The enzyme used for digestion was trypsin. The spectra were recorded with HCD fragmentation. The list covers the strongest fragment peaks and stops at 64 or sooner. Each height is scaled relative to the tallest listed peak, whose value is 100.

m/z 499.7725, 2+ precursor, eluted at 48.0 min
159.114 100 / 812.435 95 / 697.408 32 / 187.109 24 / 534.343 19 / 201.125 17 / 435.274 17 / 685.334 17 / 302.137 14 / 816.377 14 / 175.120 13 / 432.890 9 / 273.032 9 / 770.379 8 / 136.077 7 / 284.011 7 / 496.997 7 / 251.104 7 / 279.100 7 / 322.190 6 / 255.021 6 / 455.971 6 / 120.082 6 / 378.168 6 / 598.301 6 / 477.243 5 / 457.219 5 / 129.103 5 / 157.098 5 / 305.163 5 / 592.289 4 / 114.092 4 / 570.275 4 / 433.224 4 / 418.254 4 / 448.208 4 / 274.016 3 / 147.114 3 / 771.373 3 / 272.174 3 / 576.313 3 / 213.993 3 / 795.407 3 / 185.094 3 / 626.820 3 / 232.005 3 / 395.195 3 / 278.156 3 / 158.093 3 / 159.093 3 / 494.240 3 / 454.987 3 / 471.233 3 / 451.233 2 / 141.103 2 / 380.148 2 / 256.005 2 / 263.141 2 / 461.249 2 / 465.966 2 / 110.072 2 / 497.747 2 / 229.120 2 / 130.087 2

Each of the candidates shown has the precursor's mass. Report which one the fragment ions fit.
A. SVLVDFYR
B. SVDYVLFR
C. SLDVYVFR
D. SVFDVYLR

Candidate B: SVDYVLFR. Matched ions (b and y): 3 for A, 8 for B, 3 for C and 3 for D.

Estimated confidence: 99%
Fragment ions: imm. F (120.082) | imm. Y (136.077) | y(1)-NH3 (158.093) | a(2) (159.114) | y(1) (175.120) | b(2) (187.109) | int(DY-CO) (251.104) | int(YV) (263.141) | int(DY) (279.100) | b(3) (302.137) | y(2)-NH3 (305.163) | y(2) (322.190) | int(VDY) (378.168) | y(3) (435.274) | y(4) (534.343) | y(5) (697.408) | y(6)-NH3 (795.407) | y(6) (812.435)